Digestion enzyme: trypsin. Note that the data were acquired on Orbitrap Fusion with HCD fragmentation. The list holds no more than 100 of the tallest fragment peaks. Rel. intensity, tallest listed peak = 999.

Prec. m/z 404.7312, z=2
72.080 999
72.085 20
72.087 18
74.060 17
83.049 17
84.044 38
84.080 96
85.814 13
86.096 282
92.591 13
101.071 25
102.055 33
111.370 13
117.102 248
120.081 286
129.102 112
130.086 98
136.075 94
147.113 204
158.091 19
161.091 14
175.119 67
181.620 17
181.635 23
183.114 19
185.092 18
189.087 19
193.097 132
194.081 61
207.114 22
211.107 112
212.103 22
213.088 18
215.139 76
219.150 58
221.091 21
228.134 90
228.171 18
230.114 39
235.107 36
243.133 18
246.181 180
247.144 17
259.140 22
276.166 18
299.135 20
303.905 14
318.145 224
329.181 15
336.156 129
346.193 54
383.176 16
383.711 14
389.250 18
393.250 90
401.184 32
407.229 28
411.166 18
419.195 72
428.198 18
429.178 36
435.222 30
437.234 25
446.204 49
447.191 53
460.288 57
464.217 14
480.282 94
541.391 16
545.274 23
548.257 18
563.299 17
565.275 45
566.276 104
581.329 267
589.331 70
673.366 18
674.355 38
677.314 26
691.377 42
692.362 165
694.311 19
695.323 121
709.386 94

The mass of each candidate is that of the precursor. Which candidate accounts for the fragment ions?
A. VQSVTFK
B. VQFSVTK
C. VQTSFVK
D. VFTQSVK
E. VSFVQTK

C. For the b and y ions, the match counts are 4 for A, 4 for B, 8 for C, 4 for D and 2 for E.

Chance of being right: 99%
Peak identities:
ion	m/z
immonium V	72.08
immonium F	120.08
y(5)	581.33
int TSF-H2O	318.15
y(1)	147.11
y(2)	246.18
y(6)-NH3	692.36
int TSF	336.16
b(2)-NH3	211.11
y(1)-H2O	129.10
y(1)-NH3	130.09
immonium K-NH3	84.08
y(4)	480.28
y(6)	709.39
b(2)	228.13
y(3)	393.25
int FV-CO	219.15
y(6)-H2O 2+	346.19
y(6)-H2O	691.38
int QT	230.11
immonium Q-NH3	84.04
int SF	235.11
int TSFV	435.22
immonium Q	101.07
b(5)-H2O	545.27
int SF-CO	207.11
int QT-H2O	212.10
int TS	189.09
y(2)-H2O	228.17
immonium T	74.06
int FV	247.14
b(3)	329.18
int TS-CO	161.09
int QTSF	464.22